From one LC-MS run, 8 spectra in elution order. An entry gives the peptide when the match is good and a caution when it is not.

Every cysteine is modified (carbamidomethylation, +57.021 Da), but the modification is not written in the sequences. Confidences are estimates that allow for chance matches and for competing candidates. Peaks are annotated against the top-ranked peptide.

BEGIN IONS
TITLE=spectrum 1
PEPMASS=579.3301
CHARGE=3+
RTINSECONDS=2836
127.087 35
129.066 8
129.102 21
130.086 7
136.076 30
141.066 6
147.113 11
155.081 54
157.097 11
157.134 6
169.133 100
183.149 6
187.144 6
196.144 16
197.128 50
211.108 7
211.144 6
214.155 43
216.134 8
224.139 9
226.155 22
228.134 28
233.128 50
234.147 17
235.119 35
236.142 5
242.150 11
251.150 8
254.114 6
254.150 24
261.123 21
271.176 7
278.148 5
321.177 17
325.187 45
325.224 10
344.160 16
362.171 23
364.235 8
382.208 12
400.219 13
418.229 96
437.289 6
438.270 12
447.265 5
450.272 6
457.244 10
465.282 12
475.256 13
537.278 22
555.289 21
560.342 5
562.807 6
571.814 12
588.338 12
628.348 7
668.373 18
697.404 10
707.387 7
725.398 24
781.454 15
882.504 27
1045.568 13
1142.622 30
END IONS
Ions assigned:
147.11 y1
234.15 y2
321.18 y3
418.23 y4
555.29 y5
278.15 y5(2+)
668.37 y6
781.45 y7
882.50 y8
1045.57 y9
1142.62 y10
571.81 y10(2+)
157.10 b2
254.15 b3
130.09 y1-17
216.13 y2-18
400.22 y4-18
537.28 y5-18
562.81 y10-18(2+)
236.14 b3-18
129.10 a2
226.16 a3
325.19 PVQ internal
344.16 PYT-18 internal
362.17 PYT internal
364.24 LLH internal
382.21 GPVQ internal
438.27 PVQL internal
465.28 TLLH internal
475.26 LPYT internal
588.34 PYTLL internal
725.40 PYTLLH internal
136.08 Y immonium
Likeliest peptide: VGPVQLPYTLLHPSSK (0.99)
Explained intensity: 52%; Backbone bonds with an ion: 12 of 15

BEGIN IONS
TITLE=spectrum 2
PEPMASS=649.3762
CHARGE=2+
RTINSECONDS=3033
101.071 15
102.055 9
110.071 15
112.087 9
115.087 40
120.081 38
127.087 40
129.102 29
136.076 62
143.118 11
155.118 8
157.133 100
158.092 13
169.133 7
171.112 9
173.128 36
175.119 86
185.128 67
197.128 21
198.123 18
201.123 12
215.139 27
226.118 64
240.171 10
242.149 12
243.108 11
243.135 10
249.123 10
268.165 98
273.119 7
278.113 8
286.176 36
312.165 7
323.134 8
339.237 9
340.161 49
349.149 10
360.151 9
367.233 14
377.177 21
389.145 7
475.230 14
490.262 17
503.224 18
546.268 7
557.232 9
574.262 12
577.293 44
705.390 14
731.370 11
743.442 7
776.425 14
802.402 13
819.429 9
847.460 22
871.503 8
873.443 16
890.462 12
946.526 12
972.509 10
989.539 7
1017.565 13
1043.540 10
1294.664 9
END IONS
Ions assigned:
175.12 y1
743.44 y6
871.50 y7
243.14 b2
158.09 y1-17
102.06 a1
215.14 a2
286.18 a3
101.07 Q immonium
112.09 R-17 immonium
Likeliest peptide: ELAIQNIEVLR (0.65); or none of these (0.35)

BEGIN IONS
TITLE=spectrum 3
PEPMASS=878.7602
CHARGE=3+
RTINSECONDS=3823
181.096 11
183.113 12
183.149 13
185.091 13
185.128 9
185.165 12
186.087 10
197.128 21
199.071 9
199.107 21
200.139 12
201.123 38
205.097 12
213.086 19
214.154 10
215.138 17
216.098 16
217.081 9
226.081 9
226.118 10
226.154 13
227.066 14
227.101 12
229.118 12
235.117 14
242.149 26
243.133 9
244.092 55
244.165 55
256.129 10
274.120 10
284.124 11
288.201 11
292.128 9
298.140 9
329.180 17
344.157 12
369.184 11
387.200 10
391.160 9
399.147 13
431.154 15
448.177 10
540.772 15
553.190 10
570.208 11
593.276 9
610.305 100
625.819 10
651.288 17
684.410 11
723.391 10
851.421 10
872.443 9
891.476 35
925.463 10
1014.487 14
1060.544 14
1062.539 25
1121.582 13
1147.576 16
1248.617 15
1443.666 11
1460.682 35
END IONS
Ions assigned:
610.31 y5
723.39 y6
891.48 y8
1062.54 y10
1248.62 y12
1460.68 y14
851.42 y16(2+)
244.09 b2
391.16 b3
448.18 b4
593.28 y5-17
1443.67 y14-17
226.08 b2-18
227.07 b2-17
431.15 b4-17
216.10 a2
284.12 PDA internal
329.18 SIQ internal
387.20 WSI internal
399.15 PDAD internal
Likeliest peptide: DQFGVWSIQIPDADGNPAIPHNSR (0.90)
Explained intensity: 41%; Backbone bonds with an ion: 10 of 23

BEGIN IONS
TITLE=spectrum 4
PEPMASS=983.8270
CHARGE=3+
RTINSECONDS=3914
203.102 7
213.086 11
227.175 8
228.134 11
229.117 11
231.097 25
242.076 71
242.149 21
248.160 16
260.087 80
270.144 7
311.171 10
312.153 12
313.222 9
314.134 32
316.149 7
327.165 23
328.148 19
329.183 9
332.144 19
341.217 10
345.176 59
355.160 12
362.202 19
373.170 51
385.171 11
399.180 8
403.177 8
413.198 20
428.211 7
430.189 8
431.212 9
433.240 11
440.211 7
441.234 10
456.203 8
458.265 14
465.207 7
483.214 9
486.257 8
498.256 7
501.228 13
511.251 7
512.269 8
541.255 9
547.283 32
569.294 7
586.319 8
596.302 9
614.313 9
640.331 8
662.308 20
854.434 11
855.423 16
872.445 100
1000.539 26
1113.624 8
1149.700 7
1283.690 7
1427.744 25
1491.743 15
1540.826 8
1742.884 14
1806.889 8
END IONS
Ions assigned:
248.16 y2
362.20 y3
433.24 y4
547.28 y5
662.31 y6
872.45 y8
1000.54 y9
1113.62 y10
1491.74 y14
1806.89 y17
260.09 b3
373.17 b4
486.26 b5
614.31 b7
345.18 y3-17
854.43 y8-18
855.42 y8-17
428.21 y8-17(2+)
1283.69 y12-64
1427.74 y14-64
1540.83 y15-64
1742.88 y17-64
242.08 b3-18
355.16 b4-18
596.30 b7-18
586.32 a7
203.10 TE-28 internal
213.09 TE-18 internal
227.18 IL internal
228.13 GAV internal
229.12 DI internal
231.10 TE internal
242.15 LGA internal
314.13 TET-18 internal
316.15 SDI internal
329.18 GAVT internal
332.14 TET internal
341.22 LGAV internal
431.21 VTET internal
440.21 PIDN internal
511.25 PIDNA internal
Likeliest peptide: GSDILGAVTETVSDIGSSM(+15.99)IKPIDNANTK (0.99)
Explained intensity: 78%; Backbone bonds with an ion: 14 of 28

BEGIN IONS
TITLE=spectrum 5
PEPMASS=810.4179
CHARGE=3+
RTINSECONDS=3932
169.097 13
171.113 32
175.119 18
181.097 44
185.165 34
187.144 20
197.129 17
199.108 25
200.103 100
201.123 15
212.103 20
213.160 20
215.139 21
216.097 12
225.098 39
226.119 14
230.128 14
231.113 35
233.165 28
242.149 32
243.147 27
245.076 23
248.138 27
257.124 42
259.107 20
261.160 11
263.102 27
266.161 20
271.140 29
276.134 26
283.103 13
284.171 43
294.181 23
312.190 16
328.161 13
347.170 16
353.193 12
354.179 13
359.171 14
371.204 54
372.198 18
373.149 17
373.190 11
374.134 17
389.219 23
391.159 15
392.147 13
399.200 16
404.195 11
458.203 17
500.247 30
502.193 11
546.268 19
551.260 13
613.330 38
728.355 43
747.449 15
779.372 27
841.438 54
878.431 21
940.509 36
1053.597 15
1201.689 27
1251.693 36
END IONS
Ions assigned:
284.17 y2
371.20 y3
500.25 y4
613.33 y5
728.36 y6
841.44 y7
940.51 y8
1053.60 y9
1251.69 y11
200.10 b3
271.14 b4
399.20 b5
546.27 b6
266.16 y2-18
353.19 y3-18
354.18 y3-17
243.15 a4
257.12 GAQ internal
294.18 PTL-18 internal
312.19 PTL internal
328.16 AGAQ internal
347.17 AQF internal
374.13 FDE-18 internal
389.22 QFI internal
391.16 QFD internal
392.15 FDE internal
404.20 GAQF internal
Likeliest peptide: AAGAQFIQFDEPTLVLDLESHK (0.99)
Explained intensity: 49%; Backbone bonds with an ion: 13 of 21

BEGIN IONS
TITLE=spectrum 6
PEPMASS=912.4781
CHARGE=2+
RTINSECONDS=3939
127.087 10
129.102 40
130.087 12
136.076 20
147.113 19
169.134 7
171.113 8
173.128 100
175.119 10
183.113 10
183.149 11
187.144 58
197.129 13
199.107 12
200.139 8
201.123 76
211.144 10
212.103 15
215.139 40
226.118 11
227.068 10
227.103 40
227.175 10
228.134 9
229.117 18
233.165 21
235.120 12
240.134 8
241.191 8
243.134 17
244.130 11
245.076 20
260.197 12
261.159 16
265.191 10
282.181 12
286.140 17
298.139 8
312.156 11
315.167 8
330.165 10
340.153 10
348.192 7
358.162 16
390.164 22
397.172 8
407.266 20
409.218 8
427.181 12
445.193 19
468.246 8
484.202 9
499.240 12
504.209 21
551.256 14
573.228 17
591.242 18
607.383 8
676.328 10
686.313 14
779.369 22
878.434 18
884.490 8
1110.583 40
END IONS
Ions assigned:
147.11 y1
260.20 y2
407.27 y3
607.38 y5
884.49 y7
1110.58 y9
201.12 b2
330.17 b3
445.19 b4
129.10 y1-18
130.09 y1-17
183.11 b2-18
312.16 b3-18
427.18 b4-18
173.13 a2
286.14 DLG internal
315.17 NSI internal
340.15 LED-18 internal
348.19 SIF internal
358.16 LED internal
390.16 PEY internal
504.21 PEYN internal
591.24 PEYNS internal
136.08 Y immonium
Likeliest peptide: SLEDLGVPEYNSIFLK (0.99)
Explained intensity: 48%; Backbone bonds with an ion: 9 of 15

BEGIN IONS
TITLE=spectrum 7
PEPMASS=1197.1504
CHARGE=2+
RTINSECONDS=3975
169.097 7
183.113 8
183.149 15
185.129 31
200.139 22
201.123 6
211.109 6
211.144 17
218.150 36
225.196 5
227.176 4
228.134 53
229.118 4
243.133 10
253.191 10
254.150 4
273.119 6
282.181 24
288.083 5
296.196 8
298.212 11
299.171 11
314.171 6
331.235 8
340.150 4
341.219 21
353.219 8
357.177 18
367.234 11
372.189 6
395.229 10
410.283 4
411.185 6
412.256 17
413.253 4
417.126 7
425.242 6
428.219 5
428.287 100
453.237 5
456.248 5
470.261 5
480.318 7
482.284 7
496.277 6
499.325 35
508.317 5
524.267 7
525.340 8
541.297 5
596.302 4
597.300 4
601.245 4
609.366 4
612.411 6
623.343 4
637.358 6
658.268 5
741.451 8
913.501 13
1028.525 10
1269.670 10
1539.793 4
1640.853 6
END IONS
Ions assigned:
218.15 y2
331.24 y3
428.29 y4
499.33 y5
612.41 y6
741.45 y7
913.50 y9
1028.53 y10
1269.67 y13
1539.79 y16
1640.85 y17
185.13 b2
298.21 b3
412.26 b4
525.34 b5
200.14 y2-18
201.12 y2-17
395.23 b4-17
508.32 b5-17
637.36 b6-17
169.10 AP internal
183.15 PL-28 internal
211.11 EV-18 internal
211.14 PL internal
227.18 LL internal
228.13 LN internal
229.12 EV internal
243.13 LE internal
273.12 TGN internal
282.18 IAP internal
288.08 DGD internal
314.17 EIA internal
341.22 LLN internal
353.22 APLA internal
357.18 NLE internal
372.19 VTGN internal
417.13 DGDE internal
456.25 NLEV internal
470.26 LNLE internal
Likeliest peptide: ALLNLEVTGNVAGIDGDEIAPLAK (0.99)
Explained intensity: 80%; Backbone bonds with an ion: 15 of 23

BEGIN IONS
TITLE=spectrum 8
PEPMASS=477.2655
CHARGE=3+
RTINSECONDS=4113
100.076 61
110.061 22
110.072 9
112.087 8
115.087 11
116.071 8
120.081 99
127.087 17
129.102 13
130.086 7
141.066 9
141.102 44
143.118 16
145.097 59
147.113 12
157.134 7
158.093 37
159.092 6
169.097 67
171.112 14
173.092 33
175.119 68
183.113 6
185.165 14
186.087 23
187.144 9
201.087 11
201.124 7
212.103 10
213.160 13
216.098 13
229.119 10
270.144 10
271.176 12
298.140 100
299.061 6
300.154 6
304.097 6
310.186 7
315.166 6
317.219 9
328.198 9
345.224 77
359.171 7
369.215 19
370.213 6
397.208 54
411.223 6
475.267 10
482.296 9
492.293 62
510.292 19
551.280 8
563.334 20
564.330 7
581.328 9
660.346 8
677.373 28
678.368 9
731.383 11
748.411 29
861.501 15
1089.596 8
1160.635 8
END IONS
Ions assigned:
175.12 y1
345.22 y3
492.29 y4
563.33 y5
677.37 y6
748.41 y7
861.50 y8
1089.60 y10
1160.64 y11
173.09 b2
270.14 b3
158.09 y1-17
271.18 y2-17
328.20 y3-17
475.27 y4-17
660.35 y6-17
731.38 y7-17
551.28 b6-18
145.10 a2
141.10 PA-28 internal
143.12 GL-28 internal
169.10 PA internal
171.11 GL internal
185.17 VL-28 internal
186.09 AN internal
201.09 AE internal
201.12 EV-28 internal
213.16 VL internal
229.12 EV internal
298.14 PAE internal
300.15 AEV internal
397.21 PAEV internal
510.29 PAEVL internal
581.33 PAEVLA internal
112.09 R-17 immonium
120.08 F immonium
Likeliest peptide: ATPAEVLANAFGLR (0.99)
Explained intensity: 76%; Backbone bonds with an ion: 10 of 13

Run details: Digested with trypsin. The spectra were recorded with HCD fragmentation.